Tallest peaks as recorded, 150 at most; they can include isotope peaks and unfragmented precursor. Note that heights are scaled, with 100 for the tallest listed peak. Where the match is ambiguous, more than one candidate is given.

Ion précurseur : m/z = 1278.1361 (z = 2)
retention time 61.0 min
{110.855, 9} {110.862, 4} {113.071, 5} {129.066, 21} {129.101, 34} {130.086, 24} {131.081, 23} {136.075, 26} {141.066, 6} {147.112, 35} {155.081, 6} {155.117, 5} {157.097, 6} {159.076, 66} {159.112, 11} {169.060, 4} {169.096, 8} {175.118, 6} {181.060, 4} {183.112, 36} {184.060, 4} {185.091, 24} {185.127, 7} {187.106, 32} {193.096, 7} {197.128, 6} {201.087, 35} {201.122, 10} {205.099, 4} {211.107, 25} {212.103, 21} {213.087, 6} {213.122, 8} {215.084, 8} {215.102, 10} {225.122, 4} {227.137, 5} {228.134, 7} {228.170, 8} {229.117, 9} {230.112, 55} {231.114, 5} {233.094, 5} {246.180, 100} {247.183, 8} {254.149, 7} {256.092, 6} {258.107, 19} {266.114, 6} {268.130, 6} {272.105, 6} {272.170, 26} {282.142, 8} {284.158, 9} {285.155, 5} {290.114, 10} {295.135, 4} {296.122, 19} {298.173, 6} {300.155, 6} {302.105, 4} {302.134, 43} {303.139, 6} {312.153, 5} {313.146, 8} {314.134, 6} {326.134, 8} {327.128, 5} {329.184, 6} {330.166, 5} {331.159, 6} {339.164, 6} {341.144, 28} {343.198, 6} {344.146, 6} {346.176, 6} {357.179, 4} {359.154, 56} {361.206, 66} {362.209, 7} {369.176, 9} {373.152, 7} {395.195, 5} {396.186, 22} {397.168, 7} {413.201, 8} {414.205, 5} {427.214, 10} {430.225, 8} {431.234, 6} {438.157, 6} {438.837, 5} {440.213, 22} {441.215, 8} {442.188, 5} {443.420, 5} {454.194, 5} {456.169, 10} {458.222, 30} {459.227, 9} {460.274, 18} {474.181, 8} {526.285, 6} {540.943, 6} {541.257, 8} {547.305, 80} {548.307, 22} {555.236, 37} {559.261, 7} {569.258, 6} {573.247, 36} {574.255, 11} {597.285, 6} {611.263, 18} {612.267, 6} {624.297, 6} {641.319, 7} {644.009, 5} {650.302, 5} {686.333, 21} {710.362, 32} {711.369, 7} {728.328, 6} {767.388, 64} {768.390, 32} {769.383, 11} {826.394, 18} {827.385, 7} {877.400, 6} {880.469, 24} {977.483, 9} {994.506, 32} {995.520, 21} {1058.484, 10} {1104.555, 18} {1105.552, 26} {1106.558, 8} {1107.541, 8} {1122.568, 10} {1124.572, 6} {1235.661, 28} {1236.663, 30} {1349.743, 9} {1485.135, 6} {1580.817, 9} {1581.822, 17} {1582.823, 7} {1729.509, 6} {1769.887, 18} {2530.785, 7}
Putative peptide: TGAEVDITGMTMLLQNLGYSVDVK 99%
PTMs: none; Chemical formula: C110H183N27O38S2; Intensity explained: 71%; Backbone bonds with an ion: 18 of 23; Species: Homo sapiens; Measured neutral mass: 2554.258 Da
Fragment assignments:
internal-GA: 129.066
y1-H2O: 129.101
y1-NH3: 130.086
a2: 131.081
immonium Y: 136.075
b2-H2O: 141.066
y1: 147.112
b2: 159.076
internal-SV-CO: 159.112
internal-SV-H2O: 169.096
internal-SV: 187.106
internal-AE: 201.087
internal-EV-CO: 201.122
internal-MT-CO: 205.099
internal-EV-H2O: 211.107
b3-H2O: 212.103
internal-MT-H2O: 215.084
internal-VD: 215.102
internal-NL: 228.134
y2-H2O: 228.170
internal-EV: 229.117
b3: 230.112
b3+i: 231.114
internal-MT: 233.094
y2: 246.180
y2+i: 247.183
internal-GAE: 258.107
internal-TGM-H2O: 272.105
internal-AEV-H2O: 282.142
internal-NLG: 285.155
internal-TGM: 290.114
internal-AEV: 300.155
internal-SVD: 302.134
internal-SVD+i: 303.139
internal-DIT-H2O: 312.153
internal-EVD-H2O: 326.134
internal-DIT: 330.166
a4: 331.159
b4-H2O: 341.144
y3-H2O: 343.198
internal-EVD: 344.146
internal-TML: 346.176
b4: 359.154
y3: 361.206
y3+i: 362.209
a5: 430.225
b5-H2O: 440.213
b5-H2O+i: 441.215
b5: 458.222
b5+i: 459.227
y4: 460.274
y5: 547.305
y5+i: 548.307
b6-H2O: 555.236
b6: 573.247
b6+i: 574.255
b7: 686.333
y6: 710.362
y6+i: 711.369
y7: 767.388
y7+i: 768.390
b9-H2O: 826.394
y8: 880.469
y9-NH3: 977.483
y9: 994.506
b11-H2O: 1058.484
y10-H2O: 1104.555
y10-NH3: 1105.552
y10-NH3+i: 1106.558
y10: 1122.568
y11: 1235.661
y11+i: 1236.663
y14: 1580.817

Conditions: This sample is of Homo sapiens origin. The peptides result from digestion with trypsin. Spectra were acquired by HCD fragmentation.